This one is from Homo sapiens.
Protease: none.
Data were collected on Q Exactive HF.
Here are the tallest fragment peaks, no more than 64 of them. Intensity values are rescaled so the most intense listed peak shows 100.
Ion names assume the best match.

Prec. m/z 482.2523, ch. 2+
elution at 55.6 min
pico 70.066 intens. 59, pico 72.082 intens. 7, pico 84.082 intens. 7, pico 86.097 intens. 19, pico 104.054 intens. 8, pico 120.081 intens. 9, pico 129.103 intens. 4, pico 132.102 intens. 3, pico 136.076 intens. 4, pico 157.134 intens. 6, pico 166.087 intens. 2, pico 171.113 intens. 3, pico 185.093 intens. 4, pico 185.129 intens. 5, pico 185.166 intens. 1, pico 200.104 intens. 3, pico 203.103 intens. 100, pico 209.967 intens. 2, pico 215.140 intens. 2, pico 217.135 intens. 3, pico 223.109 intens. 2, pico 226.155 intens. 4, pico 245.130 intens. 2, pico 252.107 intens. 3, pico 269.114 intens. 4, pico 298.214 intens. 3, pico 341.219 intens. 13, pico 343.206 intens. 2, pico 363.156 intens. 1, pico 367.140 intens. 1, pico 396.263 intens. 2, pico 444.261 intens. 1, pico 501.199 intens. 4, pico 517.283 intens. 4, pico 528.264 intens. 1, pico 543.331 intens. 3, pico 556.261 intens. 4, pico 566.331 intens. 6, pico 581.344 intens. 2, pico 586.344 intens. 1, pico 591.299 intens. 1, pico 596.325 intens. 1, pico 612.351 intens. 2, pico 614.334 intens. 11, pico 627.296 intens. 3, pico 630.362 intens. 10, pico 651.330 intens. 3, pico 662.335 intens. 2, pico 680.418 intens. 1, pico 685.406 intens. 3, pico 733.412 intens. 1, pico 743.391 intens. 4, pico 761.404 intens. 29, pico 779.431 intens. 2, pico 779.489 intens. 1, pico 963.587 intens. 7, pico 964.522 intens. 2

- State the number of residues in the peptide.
  A total of 9 residues.

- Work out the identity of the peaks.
  * 70.07 = immonium P
* 72.08 = immonium V
* 84.08 = immonium K-NH3
* 104.05 = immonium M
* 120.08 = immonium F
* 171.11 = int(AV)
* 185.09 = y2-H2O
* 203.10 = y2
* 217.14 = a2
* 226.16 = int(PK)
* 245.13 = b2
* 396.26 = int(PKAV)
* 444.26 = b4
* 543.33 = b5
* 612.35 = b6-H2O
* 614.33 = int(PKAVSM)
* 630.36 = b6
* 733.41 = a7
* 743.39 = b7-H2O
* 761.40 = b7

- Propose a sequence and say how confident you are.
  - FPKAVSMPS (0.95)